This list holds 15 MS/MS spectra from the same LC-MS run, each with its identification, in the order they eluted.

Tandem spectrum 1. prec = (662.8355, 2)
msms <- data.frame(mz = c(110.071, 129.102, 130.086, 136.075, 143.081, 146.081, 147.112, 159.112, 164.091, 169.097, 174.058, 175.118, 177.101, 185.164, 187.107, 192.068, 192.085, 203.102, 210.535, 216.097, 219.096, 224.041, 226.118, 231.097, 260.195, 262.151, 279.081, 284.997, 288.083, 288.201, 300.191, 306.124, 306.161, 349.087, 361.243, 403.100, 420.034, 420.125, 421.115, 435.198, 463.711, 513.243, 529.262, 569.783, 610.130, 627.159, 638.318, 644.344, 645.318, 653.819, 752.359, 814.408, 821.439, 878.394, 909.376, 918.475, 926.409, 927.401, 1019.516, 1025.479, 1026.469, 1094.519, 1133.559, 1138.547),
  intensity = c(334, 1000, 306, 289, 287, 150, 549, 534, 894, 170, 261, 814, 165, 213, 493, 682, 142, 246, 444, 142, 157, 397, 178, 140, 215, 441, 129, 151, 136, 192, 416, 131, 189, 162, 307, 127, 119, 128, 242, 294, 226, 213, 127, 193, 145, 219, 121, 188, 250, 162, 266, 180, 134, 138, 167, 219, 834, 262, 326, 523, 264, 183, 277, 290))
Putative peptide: SVIVC[+71.0371]NGYKDR
Estimated probability: 0.90
Other possibilities: none found
Measured neutral mass: 1323.656 Da
Fragment assignments: 926.409 [y7] | 175.118 [y1] | 159.112 [a2] | 1025.479 [y8] | 187.107 [b2] | 300.191 [b3] | 1138.547 [y9] | 136.075 [immonium Y] | 752.359 [y6] | 463.711 [y7++] | 513.243 [y8++] | 569.783 [y9++] | 169.097 [b2-H2O] | 909.376 [y7-NH3] | 638.318 [y5]

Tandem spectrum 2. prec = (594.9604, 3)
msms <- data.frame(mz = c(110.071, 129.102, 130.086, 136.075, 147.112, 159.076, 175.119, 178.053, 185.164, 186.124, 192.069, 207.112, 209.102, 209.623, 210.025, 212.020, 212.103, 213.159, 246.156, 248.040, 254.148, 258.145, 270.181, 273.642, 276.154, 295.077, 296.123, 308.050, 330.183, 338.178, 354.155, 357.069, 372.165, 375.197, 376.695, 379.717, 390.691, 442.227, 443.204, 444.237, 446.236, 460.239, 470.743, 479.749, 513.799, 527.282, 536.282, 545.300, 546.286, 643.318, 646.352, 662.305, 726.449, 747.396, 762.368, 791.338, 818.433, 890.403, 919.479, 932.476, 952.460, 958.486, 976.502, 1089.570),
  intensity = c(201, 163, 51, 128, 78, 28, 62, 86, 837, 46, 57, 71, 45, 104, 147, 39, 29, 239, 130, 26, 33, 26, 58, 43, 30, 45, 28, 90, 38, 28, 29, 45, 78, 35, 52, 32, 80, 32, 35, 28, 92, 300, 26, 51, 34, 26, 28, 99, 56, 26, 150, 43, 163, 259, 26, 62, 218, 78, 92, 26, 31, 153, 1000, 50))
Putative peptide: AYHAISHLVESDPSEK
Estimated probability: 0.99
Other possibilities: none found
Formula: C78H119N21O27
Mass error: +0.5 ppm
Backbone bonds with an ion: 9 of 15
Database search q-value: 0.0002
Measured neutral mass: 1781.859 Da
Fragment assignments: 460.239 [y4] | 110.071 [immonium H] | 129.102 [y1-H2O] | 136.075 [immonium Y] | 390.691 [b7++] | 147.112 [y1] | 890.403 [y8] | 372.165 [b3] | 207.112 [a2] | 791.338 [y7] | 130.086 [y1-NH3] | 443.204 [b4] | 442.227 [y4-H2O] | 276.154 [y2] | 354.155 [b3-H2O] | 338.178 [internal ISH] | 643.318 [b6] | 258.145 [y2-H2O] | 762.368 [b7-H2O]
Further peaks fit a co-eluting peptide: VIGTATTVAEAR (2+), giving 175.119 [y1] | 213.159 [b2] | 246.156 [y2] | 270.181 [b3] | 375.197 [y3] | 446.236 [y4] | 545.300 [y5] | 646.352 [y6] | 747.396 [y7] | 818.433 [y8] | 919.479 [y9] | 976.502 [y10]

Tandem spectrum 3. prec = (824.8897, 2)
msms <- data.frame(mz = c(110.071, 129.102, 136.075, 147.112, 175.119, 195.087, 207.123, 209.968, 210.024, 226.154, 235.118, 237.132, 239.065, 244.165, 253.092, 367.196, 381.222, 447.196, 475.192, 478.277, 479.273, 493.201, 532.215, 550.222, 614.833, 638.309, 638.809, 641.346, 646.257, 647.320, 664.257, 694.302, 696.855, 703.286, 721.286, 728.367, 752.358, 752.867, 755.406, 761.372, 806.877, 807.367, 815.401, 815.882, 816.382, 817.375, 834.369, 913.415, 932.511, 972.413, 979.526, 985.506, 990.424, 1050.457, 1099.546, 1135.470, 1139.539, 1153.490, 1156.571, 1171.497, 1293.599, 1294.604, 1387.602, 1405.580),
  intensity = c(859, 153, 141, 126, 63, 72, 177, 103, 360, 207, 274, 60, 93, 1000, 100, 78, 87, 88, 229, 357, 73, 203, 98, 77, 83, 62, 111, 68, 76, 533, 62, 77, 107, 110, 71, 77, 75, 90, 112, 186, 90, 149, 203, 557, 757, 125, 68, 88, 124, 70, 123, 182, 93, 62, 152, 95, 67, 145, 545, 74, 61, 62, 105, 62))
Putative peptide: SQYNVAGNEAHSMLK
Estimated probability: 0.90
Other possibilities: none found
Formula: C69H109N21O24S
Mass error: -1.6 ppm
Backbone bonds with an ion: 4 of 14
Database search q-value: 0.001
Measured neutral mass: 1647.765 Da
Fragment assignments: 110.071 [immonium H] | 816.382 [precursor-H2O++ isotope] | 815.882 [precursor-H2O++] | 1156.571 [y11] | 475.192 [b4-H2O] | 493.201 [b4] | 815.401 [y7] | 129.102 [y1-H2O] | 1153.490 [b11-H2O] | 136.075 [immonium Y] | 147.112 [y1] | 1171.497 [b11] | 834.369 [b8] | 1139.539 [y11-NH3]

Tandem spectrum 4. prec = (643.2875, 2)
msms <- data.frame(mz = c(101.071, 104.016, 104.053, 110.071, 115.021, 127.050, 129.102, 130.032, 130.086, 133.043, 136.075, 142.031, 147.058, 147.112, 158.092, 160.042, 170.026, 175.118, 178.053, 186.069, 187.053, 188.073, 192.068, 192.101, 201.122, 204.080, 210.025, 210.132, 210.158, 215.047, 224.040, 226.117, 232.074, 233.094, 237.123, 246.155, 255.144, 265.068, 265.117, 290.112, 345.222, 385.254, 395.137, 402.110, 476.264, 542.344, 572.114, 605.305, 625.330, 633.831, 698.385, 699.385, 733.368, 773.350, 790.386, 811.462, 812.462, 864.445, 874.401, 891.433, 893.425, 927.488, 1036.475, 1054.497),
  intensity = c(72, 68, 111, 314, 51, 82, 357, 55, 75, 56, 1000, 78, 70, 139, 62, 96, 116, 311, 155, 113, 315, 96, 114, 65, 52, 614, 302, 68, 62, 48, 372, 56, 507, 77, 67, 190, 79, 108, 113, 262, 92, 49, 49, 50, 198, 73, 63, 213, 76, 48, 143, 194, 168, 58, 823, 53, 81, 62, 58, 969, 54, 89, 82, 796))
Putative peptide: GC[+71.0371]YTGQEMVAR
Estimated probability: 0.90
Other possibilities: none found
Measured neutral mass: 1284.560 Da
Fragment assignments: 136.075 [immonium Y] | 891.433 [y8] | 790.386 [y7] | 1054.497 [y9] | 204.080 [a2] | 232.074 [b2] | 175.118 [y1] | 605.305 [y5] | 476.264 [y4] | 246.155 [y2] | 733.368 [y6] | 265.117 [internal YT] | 104.053 [immonium M] | 345.222 [y3] | 101.071 [immonium Q] | 237.123 [internal YT-CO] | 158.092 [y1-NH3] | 874.401 [y8-NH3] | 395.137 [b3]

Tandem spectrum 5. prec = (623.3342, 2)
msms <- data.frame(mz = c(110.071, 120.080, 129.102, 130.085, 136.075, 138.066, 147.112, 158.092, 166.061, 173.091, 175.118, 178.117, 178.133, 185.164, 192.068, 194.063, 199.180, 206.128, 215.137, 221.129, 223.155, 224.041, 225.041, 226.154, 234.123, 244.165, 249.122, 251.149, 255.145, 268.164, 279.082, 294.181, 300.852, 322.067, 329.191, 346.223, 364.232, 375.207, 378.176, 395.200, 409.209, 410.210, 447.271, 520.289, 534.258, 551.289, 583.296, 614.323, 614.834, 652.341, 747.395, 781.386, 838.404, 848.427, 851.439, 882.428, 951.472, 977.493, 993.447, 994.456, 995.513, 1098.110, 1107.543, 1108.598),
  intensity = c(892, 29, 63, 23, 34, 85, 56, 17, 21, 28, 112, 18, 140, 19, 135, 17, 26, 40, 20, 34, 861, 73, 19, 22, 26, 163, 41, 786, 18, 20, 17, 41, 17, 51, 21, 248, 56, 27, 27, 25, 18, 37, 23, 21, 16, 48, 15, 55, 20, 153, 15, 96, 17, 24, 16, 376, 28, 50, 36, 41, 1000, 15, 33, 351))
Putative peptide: HLLTETGVGYR
Estimated probability: 0.90
Other possibilities: HLITETGVGYR (confidence 0.10)
These differ only by I and L, which have the same mass.
Formula: C55H88N16O17
Mass error: +2.0 ppm
Backbone bonds with an ion: 8 of 10
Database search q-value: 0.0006
Measured neutral mass: 1244.654 Da
Fragment assignments (top candidate): 995.513 [y9] | 110.071 [immonium H] | 223.155 [a2] | 251.149 [b2] | 882.428 [y8] | 1108.598 [y10] | 346.223 [b3-H2O] | 652.341 [y6] | 175.118 [y1] | 781.386 [y7] | 364.232 [b3] | 614.323 [precursor-H2O++] | 977.493 [y9-H2O] | 551.289 [y5] | 136.075 [immonium Y] | 378.176 [y3-NH3] | 395.200 [y3] | 447.271 [b4-H2O] | 215.137 [internal LT] | 158.092 [y1-NH3] | 534.258 [y5-NH3]

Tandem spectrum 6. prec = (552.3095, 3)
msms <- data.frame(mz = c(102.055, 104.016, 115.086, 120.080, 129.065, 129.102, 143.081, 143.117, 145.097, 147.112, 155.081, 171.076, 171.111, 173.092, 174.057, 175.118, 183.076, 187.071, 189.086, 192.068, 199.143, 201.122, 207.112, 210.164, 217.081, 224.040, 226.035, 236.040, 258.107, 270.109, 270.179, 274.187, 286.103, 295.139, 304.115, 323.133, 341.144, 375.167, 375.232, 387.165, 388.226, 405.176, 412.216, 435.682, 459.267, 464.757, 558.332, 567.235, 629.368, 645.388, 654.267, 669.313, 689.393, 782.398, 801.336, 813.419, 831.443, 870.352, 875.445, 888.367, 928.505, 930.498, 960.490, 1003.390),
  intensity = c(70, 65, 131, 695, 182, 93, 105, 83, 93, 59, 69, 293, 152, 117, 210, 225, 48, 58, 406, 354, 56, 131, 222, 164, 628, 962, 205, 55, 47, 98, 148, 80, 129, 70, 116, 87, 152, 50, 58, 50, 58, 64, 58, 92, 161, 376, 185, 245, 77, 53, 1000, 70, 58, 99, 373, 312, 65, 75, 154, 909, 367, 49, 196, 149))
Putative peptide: EASAVVAVPADKADALK
Estimated probability: 0.90
Other possibilities: none found
Formula: C72H123N19O25
Mass error: +7.8 ppm
Backbone bonds with an ion: 4 of 16
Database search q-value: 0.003
Measured neutral mass: 1653.907 Da
Fragment assignments: 464.757 [y9++] | 928.505 [y9] | 341.144 [b4-H2O] | 173.092 [a2] | 270.109 [b3-H2O] | 129.102 [y1-H2O] | 102.055 [a1] | 831.443 [y8] | 147.112 [y1] | 645.388 [y6] | 183.076 [b2-H2O]

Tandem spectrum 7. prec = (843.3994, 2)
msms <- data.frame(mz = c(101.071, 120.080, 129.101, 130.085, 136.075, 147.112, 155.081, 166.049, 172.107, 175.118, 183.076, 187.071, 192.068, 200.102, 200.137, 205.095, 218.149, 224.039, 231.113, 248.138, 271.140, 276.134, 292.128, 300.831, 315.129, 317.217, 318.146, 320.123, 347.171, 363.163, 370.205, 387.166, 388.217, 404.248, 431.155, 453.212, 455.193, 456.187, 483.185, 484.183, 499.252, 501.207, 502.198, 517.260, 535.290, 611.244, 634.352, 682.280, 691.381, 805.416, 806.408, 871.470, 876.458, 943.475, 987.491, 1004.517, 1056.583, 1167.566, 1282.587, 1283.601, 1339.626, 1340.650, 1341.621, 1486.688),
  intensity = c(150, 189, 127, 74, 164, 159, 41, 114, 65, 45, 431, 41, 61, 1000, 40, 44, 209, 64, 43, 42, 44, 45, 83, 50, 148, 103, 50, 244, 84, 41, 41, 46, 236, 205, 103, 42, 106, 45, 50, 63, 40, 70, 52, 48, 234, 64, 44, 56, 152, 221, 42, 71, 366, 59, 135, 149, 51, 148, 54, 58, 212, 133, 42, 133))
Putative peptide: AQFGDYQANGVMSVAK
Estimated probability: 0.99
Other possibilities: none found
Formula: C73H112N20O24S
Mass error: -2.2 ppm
Backbone bonds with an ion: 14 of 15
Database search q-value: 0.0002
Measured neutral mass: 1684.784 Da
Fragment assignments: 200.102 [b2] | 183.076 [b2-NH3] | 876.458 [y9] | 320.123 [internal FGD] | 535.290 [y5] | 805.416 [y8] | 1339.626 [y13] | 218.149 [y2] | 404.248 [y4] | 120.080 [immonium F] | 136.075 [immonium Y] | 147.112 [y1] | 691.381 [y7] | 101.071 [immonium Q] | 1004.517 [y10] | 1167.566 [y11] | 987.491 [y10-NH3] | 1486.688 [y14] | 129.101 [y1-H2O] | 317.217 [y3] | 347.171 [b3] | 292.128 [internal YQ] | 130.085 [y1-NH3] | 501.207 [b5-H2O] | 172.107 [a2] | 1283.601 [y12 isotope] | 682.280 [b6] | 1282.587 [y12] | 502.198 [b5-NH3] | 318.146 [internal VMS] | 483.185 [internal FGDY] | 387.166 [b4-NH3] | 276.134 [internal QF] | 205.095 [internal FG] | 271.140 [internal NGV] | 634.352 [y6] | 248.138 [internal QF-CO] | 363.163 [internal YQA] | 200.137 [y2-H2O]

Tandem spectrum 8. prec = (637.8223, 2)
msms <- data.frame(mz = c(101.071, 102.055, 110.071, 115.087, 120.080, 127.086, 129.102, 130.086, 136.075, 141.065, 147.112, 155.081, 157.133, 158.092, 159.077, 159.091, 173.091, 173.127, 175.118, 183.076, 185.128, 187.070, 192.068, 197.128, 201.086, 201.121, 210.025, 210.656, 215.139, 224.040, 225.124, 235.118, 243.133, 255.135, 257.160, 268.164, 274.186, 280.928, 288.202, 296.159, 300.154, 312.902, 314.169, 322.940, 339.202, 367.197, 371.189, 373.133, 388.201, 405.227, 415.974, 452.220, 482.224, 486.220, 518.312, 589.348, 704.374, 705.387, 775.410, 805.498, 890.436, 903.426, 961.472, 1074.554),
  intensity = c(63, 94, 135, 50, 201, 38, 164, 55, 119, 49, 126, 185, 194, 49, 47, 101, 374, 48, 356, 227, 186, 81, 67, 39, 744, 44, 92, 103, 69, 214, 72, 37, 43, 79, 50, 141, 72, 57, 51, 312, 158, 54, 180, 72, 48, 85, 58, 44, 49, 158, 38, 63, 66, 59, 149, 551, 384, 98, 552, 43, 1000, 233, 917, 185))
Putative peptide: EALADADALMVR
Estimated probability: 0.99
Other possibilities: none found
Formula: C53H91N15O19S
Mass error: -2.8 ppm
Backbone bonds with an ion: 10 of 11
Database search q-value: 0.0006
Measured neutral mass: 1273.630 Da
Fragment assignments: 890.436 [y8] | 961.472 [y9] | 201.086 [b2] | 775.410 [y7] | 589.348 [y5] | 704.374 [y6] | 173.091 [a2] | 175.118 [y1] | 296.159 [b3-H2O] | 183.076 [b2-H2O] | 157.133 [internal AL-CO] | 185.128 [internal AL] | 1074.554 [y10] | 314.169 [b3] | 405.227 [y3] | 300.154 [internal LAD] | 518.312 [y4] | 102.055 [a1] | 367.197 [b4-H2O] | 187.070 [internal AD] | 274.186 [y2] | 482.224 [b5-H2O] | 371.189 [internal ALAD] | 257.160 [y2-NH3] | 158.092 [y1-NH3] | 388.201 [y3-NH3] | 159.077 [internal AD-CO] | 373.133 [internal ADAD]

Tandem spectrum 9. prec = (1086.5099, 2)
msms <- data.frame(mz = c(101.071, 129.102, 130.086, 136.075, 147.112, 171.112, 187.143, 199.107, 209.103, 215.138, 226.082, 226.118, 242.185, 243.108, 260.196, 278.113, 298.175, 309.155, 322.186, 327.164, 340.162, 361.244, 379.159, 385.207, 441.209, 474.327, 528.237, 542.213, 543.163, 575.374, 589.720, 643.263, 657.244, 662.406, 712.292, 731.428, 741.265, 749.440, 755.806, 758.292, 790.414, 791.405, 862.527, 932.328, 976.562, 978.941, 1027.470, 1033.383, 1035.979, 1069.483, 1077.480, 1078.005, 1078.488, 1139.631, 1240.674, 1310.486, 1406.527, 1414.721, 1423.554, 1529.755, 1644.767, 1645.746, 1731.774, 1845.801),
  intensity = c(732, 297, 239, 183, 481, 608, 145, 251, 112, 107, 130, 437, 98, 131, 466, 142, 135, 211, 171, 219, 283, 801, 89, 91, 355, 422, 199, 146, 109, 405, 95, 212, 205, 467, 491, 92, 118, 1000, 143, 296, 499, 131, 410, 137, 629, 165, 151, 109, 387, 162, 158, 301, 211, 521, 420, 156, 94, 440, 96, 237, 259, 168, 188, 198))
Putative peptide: TPQNSDDC[+71.0371]TYNLSSTLTLK
Estimated probability: 0.90
Other possibilities: none found
Measured neutral mass: 2171.005 Da
Fragment assignments: 749.440 [y7] | 361.244 [y3] | 101.071 [immonium Q] | 976.562 [y9] | 171.112 [a2] | 1139.631 [y10] | 147.112 [y1] | 662.406 [y6] | 260.196 [y2] | 1414.721 [y12] | 226.118 [internal PQ] | 474.327 [y4] | 1240.674 [y11] | 862.527 [y8] | 575.374 [y5] | 1035.979 [y18++] | 441.209 [b4] | 1078.005 [precursor-NH3++] | 129.102 [y1-H2O] | 758.292 [b7] | 340.162 [internal PQN] | 1644.767 [y14] | 199.107 [b2] | 130.086 [y1-NH3] | 1529.755 [y13] | 327.164 [b3] | 643.263 [b6] | 309.155 [b3-H2O] | 657.244 [internal PQNSDD] | 528.237 [b5] | 136.075 [immonium Y] | 978.941 [y17-NH3++] | 1310.486 [b11] | 1027.470 [y18-NH3++] | 187.143 [internal TL-CO] | 278.113 [internal YN] | 932.328 [b8] | 243.108 [internal QN] | 741.265 [b7-NH3] | 1033.383 [b9] | 215.138 [internal TL] | 242.185 [y2-H2O] | 1423.554 [b12] | 1406.527 [b12-NH3] | 731.428 [y7-H2O] | 379.159 [internal TYN]

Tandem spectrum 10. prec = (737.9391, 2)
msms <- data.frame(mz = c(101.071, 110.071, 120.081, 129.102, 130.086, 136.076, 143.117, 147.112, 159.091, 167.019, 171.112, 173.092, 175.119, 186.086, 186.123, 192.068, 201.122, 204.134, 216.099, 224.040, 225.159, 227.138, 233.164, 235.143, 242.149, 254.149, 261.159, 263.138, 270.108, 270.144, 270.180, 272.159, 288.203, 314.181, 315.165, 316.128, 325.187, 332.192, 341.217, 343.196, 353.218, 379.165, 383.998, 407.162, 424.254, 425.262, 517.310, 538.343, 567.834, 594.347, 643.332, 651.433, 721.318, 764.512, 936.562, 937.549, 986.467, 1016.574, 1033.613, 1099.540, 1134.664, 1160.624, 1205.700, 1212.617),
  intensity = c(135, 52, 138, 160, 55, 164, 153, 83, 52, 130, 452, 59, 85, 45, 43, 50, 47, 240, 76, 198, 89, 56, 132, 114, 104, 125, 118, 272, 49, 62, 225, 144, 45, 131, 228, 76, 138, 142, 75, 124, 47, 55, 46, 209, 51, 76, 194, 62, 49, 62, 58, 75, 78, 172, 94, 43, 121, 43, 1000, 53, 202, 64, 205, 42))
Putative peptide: VAVATPGDILLHIR
Estimated probability: 0.99
Other possibilities: none found
Formula: C67H115N19O18
Mass error: -2.1 ppm
Backbone bonds with an ion: 11 of 13
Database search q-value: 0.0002
Measured neutral mass: 1473.864 Da
Fragment assignments: 1033.613 [y9] | 171.112 [b2] | 270.180 [b3] | 1205.700 [y11] | 1134.664 [y10] | 517.310 [y9++] | 764.512 [y6] | 143.117 [a2] | 272.159 [internal VAT] | 254.149 [internal VAT-H2O] | 343.196 [internal AVAT] | 242.149 [internal AVA] | 936.562 [y8] | 175.119 [y1] | 425.262 [y3] | 651.433 [y5] | 341.217 [b4] | 538.343 [y4] | 270.144 [internal ATP] | 594.347 [b12++] | 173.092 [internal AT] | 110.071 [immonium H] | 424.254 [b5-H2O] | 270.108 [internal PGD] | 567.834 [y10++] | 288.203 [y2] | 1016.574 [y9-NH3]

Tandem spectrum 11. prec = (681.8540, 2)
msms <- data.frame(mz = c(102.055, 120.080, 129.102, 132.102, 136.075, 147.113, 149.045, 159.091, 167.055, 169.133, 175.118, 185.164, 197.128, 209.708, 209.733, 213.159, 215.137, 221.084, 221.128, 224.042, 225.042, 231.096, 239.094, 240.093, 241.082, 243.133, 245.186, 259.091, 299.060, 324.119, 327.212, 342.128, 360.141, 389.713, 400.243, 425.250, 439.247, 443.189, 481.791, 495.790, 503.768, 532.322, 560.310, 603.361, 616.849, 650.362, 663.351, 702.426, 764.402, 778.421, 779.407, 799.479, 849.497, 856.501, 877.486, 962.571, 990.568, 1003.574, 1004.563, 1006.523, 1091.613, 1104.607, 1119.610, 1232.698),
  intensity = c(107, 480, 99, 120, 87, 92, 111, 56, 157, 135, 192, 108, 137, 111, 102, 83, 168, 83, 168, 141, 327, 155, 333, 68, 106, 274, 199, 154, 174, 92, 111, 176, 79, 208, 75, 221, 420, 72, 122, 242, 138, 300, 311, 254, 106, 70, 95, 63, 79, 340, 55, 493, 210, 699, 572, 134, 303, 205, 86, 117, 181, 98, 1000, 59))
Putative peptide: EETFGPVAPLFR
Estimated probability: 0.99
Other possibilities: none found
Formula: C64H95N15O18
Mass error: -3.3 ppm
Backbone bonds with an ion: 8 of 11
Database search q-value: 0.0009
Measured neutral mass: 1361.693 Da
Fragment assignments: 856.501 [y8] | 799.479 [y7] | 120.080 [immonium F] | 532.322 [y4] | 603.361 [y5] | 1003.574 [y9] | 175.118 [y1] | 342.128 [b3-H2O] | 231.096 [a2] | 259.091 [b2] | 102.055 [a1] | 241.082 [b2-H2O] | 1104.607 [y10] | 360.141 [b3] | 400.243 [y7++] | 702.426 [y6]

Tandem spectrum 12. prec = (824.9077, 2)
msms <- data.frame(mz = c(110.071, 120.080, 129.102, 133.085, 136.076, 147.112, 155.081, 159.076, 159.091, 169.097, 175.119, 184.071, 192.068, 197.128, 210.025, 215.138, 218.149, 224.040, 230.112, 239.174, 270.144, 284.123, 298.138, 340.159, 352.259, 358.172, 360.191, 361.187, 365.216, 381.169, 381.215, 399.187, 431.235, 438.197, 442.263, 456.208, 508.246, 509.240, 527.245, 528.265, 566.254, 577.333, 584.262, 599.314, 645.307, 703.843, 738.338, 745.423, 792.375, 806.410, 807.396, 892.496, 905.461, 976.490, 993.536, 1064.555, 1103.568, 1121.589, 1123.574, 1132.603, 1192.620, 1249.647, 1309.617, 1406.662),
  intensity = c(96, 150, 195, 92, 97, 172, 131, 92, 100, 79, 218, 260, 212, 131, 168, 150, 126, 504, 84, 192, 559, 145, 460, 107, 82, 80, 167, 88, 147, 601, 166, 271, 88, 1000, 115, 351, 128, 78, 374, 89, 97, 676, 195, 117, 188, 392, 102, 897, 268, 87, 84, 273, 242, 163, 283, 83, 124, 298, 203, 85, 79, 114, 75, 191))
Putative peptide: IEPGEFALFHFGER
Estimated probability: 0.99
Other possibilities: none found
Formula: C78H109N19O21
Mass error: -2.2 ppm
Backbone bonds with an ion: 10 of 13
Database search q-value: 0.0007
Measured neutral mass: 1647.801 Da
Fragment assignments: 703.843 [y12++] | 792.375 [y6] | 905.461 [y7] | 175.119 [y1] | 1123.574 [y9] | 1406.662 [y12] | 645.307 [y5] | 976.490 [y8] | 215.138 [a2] | 120.080 [immonium F] | 508.246 [y4] | 110.071 [immonium H] | 361.187 [y3] | 1309.617 [y11]

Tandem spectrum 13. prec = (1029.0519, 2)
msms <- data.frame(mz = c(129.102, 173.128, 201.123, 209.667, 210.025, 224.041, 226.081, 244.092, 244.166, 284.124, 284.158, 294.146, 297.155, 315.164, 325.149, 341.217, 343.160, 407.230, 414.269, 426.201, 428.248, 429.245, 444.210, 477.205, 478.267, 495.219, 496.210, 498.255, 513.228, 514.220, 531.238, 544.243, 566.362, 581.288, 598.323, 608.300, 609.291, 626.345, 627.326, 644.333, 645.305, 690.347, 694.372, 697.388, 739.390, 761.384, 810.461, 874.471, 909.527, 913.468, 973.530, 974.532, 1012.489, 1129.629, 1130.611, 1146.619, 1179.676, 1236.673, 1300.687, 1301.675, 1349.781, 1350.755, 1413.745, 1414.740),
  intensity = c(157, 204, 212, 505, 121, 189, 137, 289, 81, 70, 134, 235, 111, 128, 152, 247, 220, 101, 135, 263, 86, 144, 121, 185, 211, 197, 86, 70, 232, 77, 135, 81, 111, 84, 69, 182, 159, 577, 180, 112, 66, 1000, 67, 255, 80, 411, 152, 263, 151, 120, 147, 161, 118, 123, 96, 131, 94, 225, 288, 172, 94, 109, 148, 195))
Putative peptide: ENVTSIIGNGVVLAPDALM(ox)K
Estimated probability: 0.99
Other possibilities: none found
Formula: C89H153N23O30S
Mass error: +0.9 ppm
Backbone bonds with an ion: 13 of 19
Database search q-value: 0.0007
Measured neutral mass: 2056.089 Da
Fragment assignments: 690.347 [y6] | 626.345 [y6-CH4SO] | 761.384 [y7] | 244.092 [b2] | 1300.687 [y13] | 426.201 [b4-H2O] | 874.471 [y8] | 697.388 [y7-CH4SO] | 294.146 [y2] | 513.228 [b5-H2O] | 343.160 [b3] | 201.123 [internal VT] | 478.267 [y4] | 173.128 [internal VT-CO] | 974.532 [y9 isotope] | 129.102 [y1-H2O] | 325.149 [b3-H2O] | 973.530 [y9] | 226.081 [b2-H2O] | 531.238 [b5] | 414.269 [y4-CH4SO] | 315.164 [a3] | 1129.629 [y11] | 444.210 [b4] | 407.230 [y3] | 1179.676 [y12-CH4SO] | 1349.781 [y14-CH4SO] | 544.243 [internal PDALM(ox)] | 739.390 [b7-H2O] | 284.124 [internal APD]

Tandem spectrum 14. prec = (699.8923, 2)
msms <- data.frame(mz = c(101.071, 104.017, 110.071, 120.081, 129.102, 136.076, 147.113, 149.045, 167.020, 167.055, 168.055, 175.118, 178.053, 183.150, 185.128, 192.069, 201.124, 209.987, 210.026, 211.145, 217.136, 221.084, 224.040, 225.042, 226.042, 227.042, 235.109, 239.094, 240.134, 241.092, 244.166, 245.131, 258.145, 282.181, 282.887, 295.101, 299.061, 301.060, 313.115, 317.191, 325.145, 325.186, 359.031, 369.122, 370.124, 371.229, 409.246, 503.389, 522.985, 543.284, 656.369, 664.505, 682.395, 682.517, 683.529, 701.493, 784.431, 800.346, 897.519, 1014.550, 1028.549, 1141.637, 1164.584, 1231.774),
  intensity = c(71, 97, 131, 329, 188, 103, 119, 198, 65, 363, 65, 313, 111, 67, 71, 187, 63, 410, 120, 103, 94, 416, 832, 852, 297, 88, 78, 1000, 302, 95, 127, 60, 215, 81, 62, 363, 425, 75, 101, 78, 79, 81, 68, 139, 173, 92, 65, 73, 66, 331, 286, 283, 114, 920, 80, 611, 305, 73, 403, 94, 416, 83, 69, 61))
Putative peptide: GSLLMLQLPEAAR
Estimated probability: 0.99
Other possibilities: none found
Formula: C61H107N17O18S
Mass error: -0.0 ppm
Backbone bonds with an ion: 8 of 12
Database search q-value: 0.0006
Measured neutral mass: 1397.770 Da
Fragment assignments: 1028.549 [y9] | 897.519 [y8] | 543.284 [y5] | 175.118 [y1] | 784.431 [y7] | 240.134 [b3-H2O] | 656.369 [y6] | 258.145 [b3] | 371.229 [b4] | 1141.637 [y10] | 317.191 [y3] | 101.071 [immonium Q]

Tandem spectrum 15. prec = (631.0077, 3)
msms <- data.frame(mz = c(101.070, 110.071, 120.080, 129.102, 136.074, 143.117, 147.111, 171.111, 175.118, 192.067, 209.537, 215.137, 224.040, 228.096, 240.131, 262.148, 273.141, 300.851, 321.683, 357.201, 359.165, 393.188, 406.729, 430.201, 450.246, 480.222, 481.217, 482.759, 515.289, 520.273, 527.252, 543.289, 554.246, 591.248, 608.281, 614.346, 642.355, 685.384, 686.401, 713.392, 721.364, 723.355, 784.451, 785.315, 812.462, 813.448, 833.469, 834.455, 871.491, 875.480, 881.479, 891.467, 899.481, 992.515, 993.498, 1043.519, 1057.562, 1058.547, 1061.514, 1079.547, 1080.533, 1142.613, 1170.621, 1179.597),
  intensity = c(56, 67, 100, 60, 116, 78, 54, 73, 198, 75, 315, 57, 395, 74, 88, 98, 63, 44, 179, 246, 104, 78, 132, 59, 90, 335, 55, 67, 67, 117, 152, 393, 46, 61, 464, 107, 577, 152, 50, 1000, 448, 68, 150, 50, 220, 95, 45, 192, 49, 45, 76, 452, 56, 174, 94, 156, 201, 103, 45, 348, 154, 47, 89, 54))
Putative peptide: RDASLVAVSTGLLQSMSR
Estimated probability: 0.99
Other possibilities: none found
Formula: C78H139N25O27S
Mass error: +1.0 ppm
Backbone bonds with an ion: 14 of 17
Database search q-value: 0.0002
Measured neutral mass: 1890.001 Da
Fragment assignments: 713.392 [b7] | 642.355 [b6] | 608.281 [y5] | 891.467 [y8] | 721.364 [y6] | 543.289 [b5] | 1079.547 [y10] | 480.222 [y4] | 357.201 [b7++] | 812.462 [b8] | 1057.562 [b11] | 175.118 [y1] | 834.455 [y7] | 321.683 [b6++] | 992.515 [y9] | 406.729 [b8++] | 520.273 [b11-H2O++] | 262.148 [y2] | 450.246 [b9++] | 393.188 [y3] | 143.117 [internal VA-CO] | 881.479 [b9-H2O] | 171.111 [internal VA] | 515.289 [a5] | 591.248 [y5-NH3] | 430.201 [b4] | 899.481 [b9] | 101.070 [immonium Q] | 871.491 [a9]

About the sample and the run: The enzyme used for digestion was trypsin. Note that the instrument was Q Exactive HF.